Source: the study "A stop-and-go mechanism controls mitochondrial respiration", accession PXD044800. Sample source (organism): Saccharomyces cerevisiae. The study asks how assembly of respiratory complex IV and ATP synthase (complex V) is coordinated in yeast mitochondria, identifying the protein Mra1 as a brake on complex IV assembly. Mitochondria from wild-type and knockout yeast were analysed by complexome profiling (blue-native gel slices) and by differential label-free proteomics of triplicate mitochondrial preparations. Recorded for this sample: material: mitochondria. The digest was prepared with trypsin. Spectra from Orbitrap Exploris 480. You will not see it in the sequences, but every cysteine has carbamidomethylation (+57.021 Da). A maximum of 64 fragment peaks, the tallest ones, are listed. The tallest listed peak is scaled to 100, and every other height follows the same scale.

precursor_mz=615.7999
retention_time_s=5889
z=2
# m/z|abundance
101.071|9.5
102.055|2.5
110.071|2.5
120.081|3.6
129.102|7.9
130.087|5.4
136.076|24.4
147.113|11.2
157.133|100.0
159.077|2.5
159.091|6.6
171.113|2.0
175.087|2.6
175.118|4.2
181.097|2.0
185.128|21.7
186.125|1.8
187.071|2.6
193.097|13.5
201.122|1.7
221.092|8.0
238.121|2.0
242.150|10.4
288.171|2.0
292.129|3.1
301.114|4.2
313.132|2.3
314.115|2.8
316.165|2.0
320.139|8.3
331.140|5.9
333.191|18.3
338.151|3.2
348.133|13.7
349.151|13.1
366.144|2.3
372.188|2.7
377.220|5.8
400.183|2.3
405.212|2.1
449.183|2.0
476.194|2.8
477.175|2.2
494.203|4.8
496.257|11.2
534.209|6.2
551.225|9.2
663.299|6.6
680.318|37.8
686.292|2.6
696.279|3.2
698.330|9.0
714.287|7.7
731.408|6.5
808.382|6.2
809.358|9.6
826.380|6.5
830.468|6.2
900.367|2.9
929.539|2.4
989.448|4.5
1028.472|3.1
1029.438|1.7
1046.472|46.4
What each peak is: {"imm. Q": 101.071, "y1-H2O": 129.102, "y1-NH3": 130.087, "imm. Y": 136.076, "y1": 147.113, "a2": 157.133, "imm. W": 159.091, "int(IG)": 171.113, "b2": 185.128, "int(GY-CO)": 193.097, "int(GY)": 221.092, "b3": 242.150, "int(YQ)": 292.129, "y2-NH3": 316.165, "int(QW[Oxidation])": 331.140, "y2": 333.191, "int(W[Oxidation]Y-CO)": 338.151, "int(GYQ)": 349.151, "int(W[Oxidation]Y)": 366.144, "a4": 377.220, "b4": 405.212, "int(YQW[Oxidation])": 494.203, "y3": 496.257, "int(GYQW[Oxidation])": 551.225, "y4-H2O": 680.318, "y4": 698.330, "y5-NH3": 809.358, "y5": 826.380, "y6": 989.448, "y7-NH3": 1029.438, "y7": 1046.472}
Top hit: AIGYQW[Oxidation]YWK, 90%
Mods: oxidation on W6; Theoretical neutral mass: 1229.5869 Da; Bonds covered: 7 of 8; Taxon: Saccharomyces cerevisiae